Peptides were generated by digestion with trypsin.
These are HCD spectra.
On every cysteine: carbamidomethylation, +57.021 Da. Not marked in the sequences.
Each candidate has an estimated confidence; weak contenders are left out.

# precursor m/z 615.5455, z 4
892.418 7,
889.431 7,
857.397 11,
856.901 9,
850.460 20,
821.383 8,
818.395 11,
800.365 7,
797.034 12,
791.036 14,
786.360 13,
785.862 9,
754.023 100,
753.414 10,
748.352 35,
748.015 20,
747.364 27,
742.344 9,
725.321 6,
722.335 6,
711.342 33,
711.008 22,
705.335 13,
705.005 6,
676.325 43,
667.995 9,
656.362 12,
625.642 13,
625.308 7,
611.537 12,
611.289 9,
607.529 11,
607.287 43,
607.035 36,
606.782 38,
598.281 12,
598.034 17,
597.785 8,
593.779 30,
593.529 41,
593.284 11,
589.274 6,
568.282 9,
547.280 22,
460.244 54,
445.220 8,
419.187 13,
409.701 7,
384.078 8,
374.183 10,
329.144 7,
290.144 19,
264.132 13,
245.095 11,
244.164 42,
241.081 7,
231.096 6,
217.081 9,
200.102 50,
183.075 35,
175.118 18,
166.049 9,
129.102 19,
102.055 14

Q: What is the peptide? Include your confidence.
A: AQEEQAKRLEEEEAAAEKEDR
ID confidence: high

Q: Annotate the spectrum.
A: 754.023 y19³⁺, 200.102 b2, 676.325 y5, 183.075 b2-NH3, 711.342 y18³⁺ 13C, 747.364 y6, 547.280 y4, 711.008 y18³⁺, 290.144 y2, 175.118 y1, 598.034 y20⁴⁺ 13C, 102.055 immonium E, 786.360 b13²⁺ 13C, 419.187 y3, 625.642 y16³⁺ 13C, 598.281 y20⁴⁺ 13C2, 611.537 prec-NH3⁴⁺ 13C, 857.397 b15²⁺ 13C, 818.395 y7, 374.183 y6²⁺, 785.862 b13²⁺, 667.995 y17³⁺, 856.901 b15²⁺, 611.289 prec-NH3⁴⁺, 445.220 y8²⁺, 821.383 b14²⁺, 597.785 y20⁴⁺, 409.701 y7²⁺, 889.431 y8, 329.144 b3, 892.418 b16²⁺, 625.308 y16³⁺